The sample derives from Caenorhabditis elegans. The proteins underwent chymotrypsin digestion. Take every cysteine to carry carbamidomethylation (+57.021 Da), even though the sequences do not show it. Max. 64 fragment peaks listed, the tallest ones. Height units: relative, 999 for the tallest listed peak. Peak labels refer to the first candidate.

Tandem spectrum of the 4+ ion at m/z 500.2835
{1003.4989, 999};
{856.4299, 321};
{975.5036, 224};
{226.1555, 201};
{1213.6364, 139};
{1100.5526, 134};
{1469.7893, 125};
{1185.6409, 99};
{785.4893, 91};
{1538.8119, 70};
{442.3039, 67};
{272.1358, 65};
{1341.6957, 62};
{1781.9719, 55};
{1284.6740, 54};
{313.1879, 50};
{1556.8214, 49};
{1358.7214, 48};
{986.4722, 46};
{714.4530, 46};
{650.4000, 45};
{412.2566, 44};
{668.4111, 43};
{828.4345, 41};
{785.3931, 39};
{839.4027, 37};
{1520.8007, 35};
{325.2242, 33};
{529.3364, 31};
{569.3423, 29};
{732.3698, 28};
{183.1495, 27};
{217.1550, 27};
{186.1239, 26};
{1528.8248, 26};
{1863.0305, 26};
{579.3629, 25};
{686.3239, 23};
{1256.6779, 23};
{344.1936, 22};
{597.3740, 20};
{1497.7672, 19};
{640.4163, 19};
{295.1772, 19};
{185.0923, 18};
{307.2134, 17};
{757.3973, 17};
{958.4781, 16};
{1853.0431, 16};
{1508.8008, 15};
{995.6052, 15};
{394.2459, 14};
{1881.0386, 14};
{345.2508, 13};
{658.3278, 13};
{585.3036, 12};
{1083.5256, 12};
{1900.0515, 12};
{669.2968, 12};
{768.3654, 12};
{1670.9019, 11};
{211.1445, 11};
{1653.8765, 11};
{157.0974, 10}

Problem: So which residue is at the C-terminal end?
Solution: Valine, V.

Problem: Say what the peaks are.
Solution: 217.1550 (y2+) | 345.2508 (y3+) | 442.3039 (y4+) | 529.3364 (y5+) | 714.4530 (y7+) | 785.4893 (y8+) | 272.1358 (b2+) | 686.3239 (b5+) | 785.3931 (b6+) | 856.4299 (b7+) | 1003.4989 (b8+) | 1100.5526 (b9+) | 1213.6364 (b10+) | 1284.6740 (b11+) | 1341.6957 (b12+) | 1469.7893 (b13+) | 1556.8214 (b14+) | 1653.8765 (b15+) | 1781.9719 (b16+) | 1881.0386 (b17+) | 669.2968 (b5-NH3+) | 768.3654 (b6-NH3+) | 839.4027 (b7-NH3+) | 986.4722 (b8-NH3+) | 1083.5256 (b9-NH3+) | 1538.8119 (b14-H2O+) | 1863.0305 (b17-H2O+) | 658.3278 (a5+) | 757.3973 (a6+) | 828.4345 (a7+) | 975.5036 (a8+) | 1185.6409 (a10+) | 1256.6779 (a11+) | 1528.8248 (a14+) | 1853.0431 (a17+) | 157.0974 (int. SP-CO) | 183.1495 (int. PI-CO) | 185.0923 (int. SP) | 186.1239 (int. GK) | 211.1445 (int. PI) | 226.1555 (int. PK) | 295.1772 (int. KSP-H2O) | 313.1879 (int. KSP) | 325.2242 (int. PKV) | 344.1936 (int. AGKS) | 412.2566 (int. SPKV)

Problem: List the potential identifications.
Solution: RDEREVAFPIAGKSPKVV (99%)

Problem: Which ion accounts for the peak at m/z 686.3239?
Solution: m/z 686.3239 corresponds to b5+, i.e. the first 5 residues (RDERE), charge 1+.

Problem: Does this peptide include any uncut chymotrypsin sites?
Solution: No missed sites.

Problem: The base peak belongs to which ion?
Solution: The peak at m/z 1003.4989 is assigned to b8+, which represents the first 8 residues (RDEREVAF), charge 1+.

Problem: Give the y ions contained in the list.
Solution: y2, y3, y4, y5, y7 and y8.